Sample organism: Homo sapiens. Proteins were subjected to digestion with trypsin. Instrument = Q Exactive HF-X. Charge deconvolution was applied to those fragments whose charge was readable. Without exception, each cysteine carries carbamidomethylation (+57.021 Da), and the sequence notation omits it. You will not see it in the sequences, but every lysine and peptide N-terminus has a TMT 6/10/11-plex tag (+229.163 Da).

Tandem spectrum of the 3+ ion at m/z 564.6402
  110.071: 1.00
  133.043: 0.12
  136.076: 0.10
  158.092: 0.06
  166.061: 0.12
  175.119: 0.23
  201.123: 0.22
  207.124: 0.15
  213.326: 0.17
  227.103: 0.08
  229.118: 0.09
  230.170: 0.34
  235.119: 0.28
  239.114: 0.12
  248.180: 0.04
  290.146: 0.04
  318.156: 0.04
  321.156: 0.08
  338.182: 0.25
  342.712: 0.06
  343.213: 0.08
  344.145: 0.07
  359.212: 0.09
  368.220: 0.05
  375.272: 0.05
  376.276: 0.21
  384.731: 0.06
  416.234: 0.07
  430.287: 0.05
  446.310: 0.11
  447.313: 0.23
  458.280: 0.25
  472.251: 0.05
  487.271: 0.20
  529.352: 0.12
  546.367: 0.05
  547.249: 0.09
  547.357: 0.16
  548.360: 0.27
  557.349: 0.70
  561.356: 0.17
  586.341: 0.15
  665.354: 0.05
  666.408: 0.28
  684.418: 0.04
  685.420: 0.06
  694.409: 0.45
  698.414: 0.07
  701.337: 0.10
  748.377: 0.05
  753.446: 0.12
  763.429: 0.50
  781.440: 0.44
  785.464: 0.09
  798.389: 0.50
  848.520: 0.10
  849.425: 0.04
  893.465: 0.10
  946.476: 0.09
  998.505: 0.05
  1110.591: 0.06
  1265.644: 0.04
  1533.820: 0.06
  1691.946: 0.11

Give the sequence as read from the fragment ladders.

The precursor, m/z 564.6402 with charge state 3+, has neutral mass 1690.899 Da.

Series: y; read from: C-terminus; start: water plus a proton (19.018):
y1 175.119: +156.101 = R
y2 338.182: +163.063 = Y
y 701.337: +363.155 = a gap that this step does not resolve
y 798.389: +97.052 = P
y 998.505: +200.116 = a gap, perhaps L/I + S, or T + V
MH+ - last y ion: 693.40 = a gap that this step does not resolve

b series, N-terminal end first, starting from the mass of a proton (1.007):
b1 359.212: +358.205 = E with the terminal +229.16
b2 458.280: +99.068 = V
b3 557.349: +99.069 = V
b4 694.409: +137.060 = H
b5 781.440: +87.031 = S

From b 781.440, y 798.389 and the neutral mass: 113.08 = L/I

So far the sequence reads EVVHSLP{363.155}YR, with masses in place of the unread parts. Read L as L or I.

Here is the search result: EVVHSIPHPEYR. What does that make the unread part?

363.155 Da is HPE, whose residues add up to 363.154.
The whole peptide comes to 1690.899 Da, against 1690.899 measured.

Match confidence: near certain, 99%
Matched peaks:
110.071: imm. H
136.076: imm. Y
158.092: y1-NH3
175.119: y1
201.123: internal SI
207.124: internal PH-CO
227.103: internal PE
230.170: whole tag
235.119: internal PH
321.156: y2-NH3
338.182: y2
359.212: b1
430.287: a2
458.280: b2
529.352: a3
547.249: y4-NH3
557.349: b3
694.409: b4
701.337: y5
753.446: a5
763.429: b5-H2O
781.440: b5
798.389: y6
893.465: y7-H2O
998.505: y8